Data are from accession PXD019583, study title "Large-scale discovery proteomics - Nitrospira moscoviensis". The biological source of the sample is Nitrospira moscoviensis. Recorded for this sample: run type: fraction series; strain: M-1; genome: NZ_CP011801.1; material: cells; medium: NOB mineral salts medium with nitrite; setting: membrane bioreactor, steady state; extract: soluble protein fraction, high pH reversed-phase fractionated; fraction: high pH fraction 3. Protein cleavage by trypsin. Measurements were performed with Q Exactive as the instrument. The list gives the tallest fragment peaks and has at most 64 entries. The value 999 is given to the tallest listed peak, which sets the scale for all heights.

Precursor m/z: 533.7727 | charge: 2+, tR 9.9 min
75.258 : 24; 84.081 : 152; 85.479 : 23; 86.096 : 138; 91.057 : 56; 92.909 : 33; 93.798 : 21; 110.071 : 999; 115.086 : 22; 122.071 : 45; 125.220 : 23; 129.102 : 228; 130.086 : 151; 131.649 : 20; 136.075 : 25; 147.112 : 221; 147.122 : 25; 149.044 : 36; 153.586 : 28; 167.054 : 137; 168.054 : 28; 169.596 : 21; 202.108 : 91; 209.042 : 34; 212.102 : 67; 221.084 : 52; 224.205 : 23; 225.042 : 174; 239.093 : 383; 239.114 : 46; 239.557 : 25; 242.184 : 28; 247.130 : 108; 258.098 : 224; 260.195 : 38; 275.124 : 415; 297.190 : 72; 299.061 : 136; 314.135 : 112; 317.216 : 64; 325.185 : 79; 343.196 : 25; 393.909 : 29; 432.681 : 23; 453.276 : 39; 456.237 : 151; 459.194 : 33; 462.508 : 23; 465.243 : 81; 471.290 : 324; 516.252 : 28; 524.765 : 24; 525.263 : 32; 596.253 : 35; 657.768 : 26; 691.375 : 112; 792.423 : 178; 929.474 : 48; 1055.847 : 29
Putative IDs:
  HHTGYPGGLK - very high
PTMs: none
Molecular formula: C48H71N15O13
Mass error: -4.4 ppm
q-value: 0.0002
Labelled peaks:
y1	147.11
y2	260.20
y3	317.22
y5	471.29
y7	691.38
y8	792.42
y9	929.47
y9^2+	465.24
b2	275.12
b5	596.25
y1-H2O	129.10
y1-NH3	130.09
y2-H2O	242.18
y9-H2O^2+	456.24
a2	247.13
prec-H2O^2+	524.77
prec-NH3^2+	525.26
internal PGG	212.10
internal HT	239.11
internal PGGL	325.19
internal HTGY	459.19
imm K-NH3	84.08
imm L/I	86.10
imm H	110.07
imm Y	136.08